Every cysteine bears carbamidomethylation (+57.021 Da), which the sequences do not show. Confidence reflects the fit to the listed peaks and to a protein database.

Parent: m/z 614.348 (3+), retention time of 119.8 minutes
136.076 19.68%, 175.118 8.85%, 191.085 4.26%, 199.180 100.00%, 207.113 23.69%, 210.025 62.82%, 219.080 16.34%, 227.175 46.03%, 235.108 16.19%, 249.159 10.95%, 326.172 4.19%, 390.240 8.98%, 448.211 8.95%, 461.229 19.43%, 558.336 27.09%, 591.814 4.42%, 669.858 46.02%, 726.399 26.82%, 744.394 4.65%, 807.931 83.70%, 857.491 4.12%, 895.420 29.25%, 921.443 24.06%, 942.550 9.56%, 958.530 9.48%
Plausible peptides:
1. LIYLGVSHTLADTPGKR (confident, 99%)
PTMs: none | Monoisotopic mass: 1840.0207 Da | Explained intensity: 63% | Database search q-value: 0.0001 | From protein: Exopolyphosphatase (ppx, Q88CG5) | Location: 123-139 | Order not fixed by the main ion series: G5-V6, S7-H8, A11-D12, T13-K16
What each peak is: 136.076 immonium Y, 175.118 y1, 199.180 a2, 227.175 b2, 390.240 b3, 558.336 y5, 591.814 y11++, 669.858 y13++, 726.399 y14++, 744.394 y7, 807.931 y15++, 857.491 y8, 958.530 y9

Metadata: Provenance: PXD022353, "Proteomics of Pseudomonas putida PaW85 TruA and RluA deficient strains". The sample material stems from Pseudomonas putida KT2440. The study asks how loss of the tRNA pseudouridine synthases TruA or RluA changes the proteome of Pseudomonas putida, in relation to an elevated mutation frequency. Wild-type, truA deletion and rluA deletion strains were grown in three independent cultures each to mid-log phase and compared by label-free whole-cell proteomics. Peptides were generated by digestion with trypsin. The instrument was LTQ Orbitrap XL.